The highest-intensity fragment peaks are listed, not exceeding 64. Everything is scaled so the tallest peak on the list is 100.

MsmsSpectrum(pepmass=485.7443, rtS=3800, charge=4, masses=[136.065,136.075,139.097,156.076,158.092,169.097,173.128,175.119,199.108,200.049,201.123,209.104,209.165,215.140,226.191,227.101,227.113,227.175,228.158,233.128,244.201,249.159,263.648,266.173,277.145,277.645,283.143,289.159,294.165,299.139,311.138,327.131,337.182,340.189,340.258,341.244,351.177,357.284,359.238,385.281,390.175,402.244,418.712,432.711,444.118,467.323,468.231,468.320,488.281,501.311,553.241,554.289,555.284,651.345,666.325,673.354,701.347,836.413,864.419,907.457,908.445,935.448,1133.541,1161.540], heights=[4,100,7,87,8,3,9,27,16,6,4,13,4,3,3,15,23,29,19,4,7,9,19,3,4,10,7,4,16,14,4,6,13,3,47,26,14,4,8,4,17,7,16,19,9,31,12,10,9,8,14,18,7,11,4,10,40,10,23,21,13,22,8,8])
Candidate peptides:
1. RHPYFYAPELLYYAH (0.99)
Mods: none | Theoretical neutral mass: 1938.9417 Da | Precursor error: +3.3 ppm | Intensity explained: 62% | Bonds covered: 12 of 14 | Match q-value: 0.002 | Species: Vicugna pacos | Observed mass: 1938.948 Da | Peptide ends: one end was not made by the enzyme
Assigned peaks:
- Imm-Y, 136.075
- y1, 156.076
- b5, 701.347
- int LL, 227.175
- y2, 227.113
- b6, 864.419
- b7, 935.448
- a7, 907.457
- b6++, 432.711
- b4, 554.289
- y3, 390.175
- int PE-CO, 199.108
- b2, 294.165
- int PE, 227.101
- y4, 553.241
- int YY-CO, 299.139
- b5++, 351.177
- y7, 908.445
- y2-H2O, 209.104
- b7++, 468.231
- a6, 836.413
- a5, 673.354
- b4++, 277.645
- b9, 1161.540
- int YF-CO, 283.143
- int YY, 327.131
- y5, 666.325
- b2-NH3, 277.145
- int YF, 311.138
- a2, 266.173
- int AP, 169.097

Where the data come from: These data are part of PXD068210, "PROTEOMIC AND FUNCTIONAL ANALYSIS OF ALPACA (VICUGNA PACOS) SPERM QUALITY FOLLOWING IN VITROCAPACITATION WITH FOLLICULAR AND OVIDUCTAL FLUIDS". Sample source (organism): Vicugna pacos. The sample: material: follicular fluid; time: preovulatory (7-9 mm follicles). Proteins were proteolysed with trypsin. Acquisition: HCD on Q Exactive.